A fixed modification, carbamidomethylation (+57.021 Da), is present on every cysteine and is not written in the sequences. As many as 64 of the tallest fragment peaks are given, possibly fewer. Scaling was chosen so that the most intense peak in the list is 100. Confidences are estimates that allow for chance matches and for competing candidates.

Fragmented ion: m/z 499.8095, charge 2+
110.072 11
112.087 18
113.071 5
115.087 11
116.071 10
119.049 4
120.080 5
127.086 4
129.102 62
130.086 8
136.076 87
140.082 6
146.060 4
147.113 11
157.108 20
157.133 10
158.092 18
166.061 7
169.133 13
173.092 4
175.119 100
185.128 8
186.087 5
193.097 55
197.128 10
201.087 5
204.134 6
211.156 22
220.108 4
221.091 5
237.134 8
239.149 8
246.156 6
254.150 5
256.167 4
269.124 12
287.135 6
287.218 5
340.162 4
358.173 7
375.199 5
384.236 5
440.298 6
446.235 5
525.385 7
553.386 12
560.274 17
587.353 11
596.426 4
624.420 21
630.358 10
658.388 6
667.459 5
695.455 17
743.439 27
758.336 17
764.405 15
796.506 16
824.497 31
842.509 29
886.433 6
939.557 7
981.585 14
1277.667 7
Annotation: 175.119 = y1; 824.497 = b8; 842.509 = y8; 743.439 = y7; 624.420 = b6; 157.108 = y1-H2O; 112.087 = imm. R-NH3; 158.092 = y1-NH3; 695.455 = b7; 796.506 = a8; 553.386 = b5; 630.358 = y6; 239.149 = b2-NH3; 525.385 = a5; 358.173 = y3-NH3; 440.298 = b4; 287.135 = y2-NH3; 667.459 = a7; 446.235 = y4; 375.199 = y3; 596.426 = a6; 256.167 = internal AIA
Candidate peptides:
#1 RVIAIAAER (99%)
Precursor error: +1.2 ppm | Precursor neutral mass: 997.604 Da | Order not shown by the fragments: none

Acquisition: Source organism: Synechococcus elongatus PCC 7942 = FACHB-805. APEX2 proximity labeling with biotin phenol and H2O2, streptavidin enrichment, SDS-PAGE, in-gel trypsin digestion; nanoLC C18 with Easy-nLC 1000, Q Exactive, top-15 DDA with HCD. Recorded for this sample: strain: PCC 7942; material: cells; genotype: sucrose export strain (CscB-SPS); extract: streptavidin-enriched biotinylated proteins; comparison: ManS-APEX2 bait versus parent strain without fusion. Proteins were cut into peptides with trypsin. Instrument | Q Exactive. Multiply charged fragments may be listed at their singly charged m/z, since the data were charge-deconvoluted.